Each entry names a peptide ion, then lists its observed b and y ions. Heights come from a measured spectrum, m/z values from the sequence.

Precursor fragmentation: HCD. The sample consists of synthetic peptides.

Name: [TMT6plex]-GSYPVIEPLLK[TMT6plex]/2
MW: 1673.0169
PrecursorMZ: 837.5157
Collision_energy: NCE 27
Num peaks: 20
287.192 10 b1+
374.224 21 b2+
376.276 47 y1+
489.360 15 y2+
537.287 100 b3+
569.376 4 y8++
602.444 2 y3+
634.340 4 b4+
650.908 5 y9++
699.497 90 y4+
733.408 25 b5+
846.492 32 b6+
941.623 18 y6+
975.535 53 b7+
1040.692 3 y7+
1137.745 52 y8+
1185.672 9 b9+
1298.756 11 b10+
1300.808 6 y9+
1387.840 3 y10+

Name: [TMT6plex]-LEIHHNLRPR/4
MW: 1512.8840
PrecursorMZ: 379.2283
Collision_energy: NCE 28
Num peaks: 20
175.119 8 y1+
264.824 9 y6+++
271.182 2 y4++
272.172 7 y2+
310.511 40 y7+++
328.204 9 y5++
343.254 10 b1+
348.205 24 y8+++
361.724 5 b4++
396.733 100 y6++
414.914 2 b8+++
430.253 3 b5++
447.265 2 b9+++
465.262 44 y7++
472.297 58 b2+
487.274 3 b6++
521.805 4 y8++
585.381 28 b3+
655.400 2 y5+
722.440 4 b4+

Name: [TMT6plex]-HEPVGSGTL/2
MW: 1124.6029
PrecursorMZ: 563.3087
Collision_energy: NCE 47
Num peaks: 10
132.102 12 y1+
233.150 10 y2+
346.700 3 b4++
367.229 61 b1+
375.211 2 b5++
496.272 100 b2+
593.324 11 b3+
692.393 6 b4+
749.414 4 b5+
836.446 1 b6+

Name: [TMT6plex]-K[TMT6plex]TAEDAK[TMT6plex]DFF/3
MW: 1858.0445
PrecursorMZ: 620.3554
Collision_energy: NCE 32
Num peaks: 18
166.086 6 y1+
294.218 11 b1++
344.742 9 b2++
380.260 13 b3++
444.781 23 b4++
502.295 100 b5++
537.813 9 b6++
587.428 2 b1+
716.442 6 b7++
773.956 9 b8++
785.440 11 y4+
847.490 6 b9++
856.477 60 y5+
971.504 19 y6+
1003.582 9 b5+
1100.546 11 y7+
1171.583 6 y8+
1272.631 13 y9+

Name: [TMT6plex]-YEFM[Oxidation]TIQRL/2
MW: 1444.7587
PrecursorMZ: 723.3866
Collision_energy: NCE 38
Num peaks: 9
288.203 10 y2+
393.234 60 b1+
416.262 20 y3+
522.276 100 b2+
529.346 50 y4+
630.393 20 y5+
669.345 80 b3+
816.380 10 b4+
917.428 20 b5+

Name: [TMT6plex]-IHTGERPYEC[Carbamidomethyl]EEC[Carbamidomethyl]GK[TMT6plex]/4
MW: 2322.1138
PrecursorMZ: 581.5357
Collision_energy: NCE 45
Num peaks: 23
188.642 2 y1++
240.660 11 b2++
291.184 3 b3++
297.168 3 y3++
319.695 3 b4++
343.254 41 b1+
376.276 47 y1+
395.219 2 b8+++
433.297 100 y2+
438.233 4 b9+++
462.267 11 b6++
480.313 18 b2+
510.793 2 b7++
581.361 9 b3+
592.325 12 b8++
593.328 50 y3+
638.382 3 b4+
656.846 26 b9++
722.370 13 y4+
736.861 6 b10++
767.425 7 b5+
801.383 3 b11++
851.413 2 y5+

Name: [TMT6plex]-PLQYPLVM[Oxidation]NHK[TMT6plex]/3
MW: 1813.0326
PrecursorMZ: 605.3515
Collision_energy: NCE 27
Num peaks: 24
257.171 61 y2++
314.192 44 y3++
376.276 100 y1+
387.710 87 y4++
437.244 56 y5++
440.307 14 b2+
493.786 2 y6++
513.335 65 y2+
542.313 53 y7++
568.366 68 b3+
623.844 12 y8++
627.378 73 y3+
687.874 7 y9++
719.889 11 b10++
731.429 96 b4+
744.416 2 y10++
774.413 37 y4+
873.481 12 y5+
941.566 56 b6+
986.565 3 y6+
1040.634 27 b7+
1083.618 6 y7+
1187.670 5 b8+
1301.713 3 b9+

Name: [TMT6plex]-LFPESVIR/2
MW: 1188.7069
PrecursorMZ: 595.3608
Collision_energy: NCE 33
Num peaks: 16
175.119 100 y1+
288.203 6 y2+
343.254 80 b1+
350.703 2 y6++
387.271 2 y3+
424.237 1 y7++
474.303 56 y4+
490.323 61 b2+
587.375 3 b3+
603.346 3 y5+
700.399 48 y6+
716.418 34 b4+
803.450 25 b5+
847.467 43 y7+
902.518 33 b6+
1015.603 18 b7+

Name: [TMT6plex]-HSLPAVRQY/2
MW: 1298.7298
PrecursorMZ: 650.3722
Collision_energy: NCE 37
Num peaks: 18
182.081 10 y1+
310.140 6 y2+
332.703 5 b4++
367.229 52 b1+
368.221 23 b5++
454.261 60 b2+
466.241 9 y3+
495.806 42 b7++
559.835 12 b8++
565.309 6 y4+
567.345 99 b3+
636.346 4 y5+
664.398 6 b4+
733.399 83 y6+
735.435 54 b5+
834.503 26 b6+
846.483 26 y7+
933.515 100 y8+

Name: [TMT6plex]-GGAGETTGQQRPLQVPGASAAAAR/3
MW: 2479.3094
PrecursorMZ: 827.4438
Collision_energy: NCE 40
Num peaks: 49
175.119 62 y1+
246.156 6 y2+
287.192 9 b1+
317.193 5 y3+
344.213 9 b2+
386.209 4 y9++
388.230 6 y4+
415.250 13 b3+
459.267 5 y5+
472.272 11 b4+
546.299 7 y6+
601.314 33 b5+
617.337 4 y7+
636.828 22 b11++
674.358 17 y8+
682.891 5 y14++
685.355 2 b12++
702.362 21 b6+
741.897 10 b13++
746.921 3 y15++
771.411 100 y9+
803.410 17 b7+
805.926 55 b14++
810.950 2 y16++
839.461 7 y17++
855.460 42 b15++
860.431 13 b8+
870.479 22 y10+
889.985 6 y18++
903.987 1 b16++
932.497 10 b17++
940.508 13 y19++
968.016 8 b18++
988.490 20 b9+
998.538 15 y11+
1005.030 2 y20++
1011.532 16 b19++
1033.541 15 y21++
1047.051 12 b20++
1069.059 8 y22++
1082.569 12 b21++
1097.570 8 y23++
1111.622 6 y12+
1116.548 11 b10+
1118.088 6 b22++
1153.606 18 b23++
1208.675 81 y13+
1272.649 1 b11+
1709.913 1 b15+

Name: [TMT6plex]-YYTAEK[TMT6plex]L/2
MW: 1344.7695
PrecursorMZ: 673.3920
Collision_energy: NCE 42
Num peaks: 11
393.234 100 b1+
489.360 48 y2+
556.297 43 b2+
607.845 4 b6++
618.402 24 y3+
657.345 36 b3+
689.440 22 y4+
728.382 22 b4+
790.487 23 y5+
857.424 25 b5+
953.551 23 y6+

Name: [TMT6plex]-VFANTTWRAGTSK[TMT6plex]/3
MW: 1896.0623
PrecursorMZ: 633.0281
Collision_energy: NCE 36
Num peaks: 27
329.239 51 b1+
376.276 27 y1+
424.761 6 y6++
463.308 24 y2+
476.307 22 b2+
517.801 8 y7++
547.344 22 b3+
564.355 16 y3+
568.325 8 y8++
603.335 31 b8++
618.849 6 y9++
621.377 51 y4+
638.854 4 b9++
661.387 27 b4+
667.364 8 b10++
675.870 12 y10++
692.414 71 y5+
711.389 27 y11++
717.888 2 b11++
761.404 6 b12++
762.435 27 b5+
784.923 100 y12++
863.482 55 b6+
1034.594 2 y7+
1049.562 6 b7+
1350.733 4 y10+
1421.770 2 y11+

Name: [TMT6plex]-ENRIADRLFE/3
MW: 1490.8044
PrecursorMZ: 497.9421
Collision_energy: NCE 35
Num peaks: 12
148.060 33 y1+
295.129 44 y2+
315.182 67 b3++
359.213 67 b1+
407.243 11 b5++
464.756 100 b6++
473.256 33 b2+
564.314 44 y4+
567.307 100 y9++
679.341 22 y5+
750.378 78 y6+
863.462 44 y7+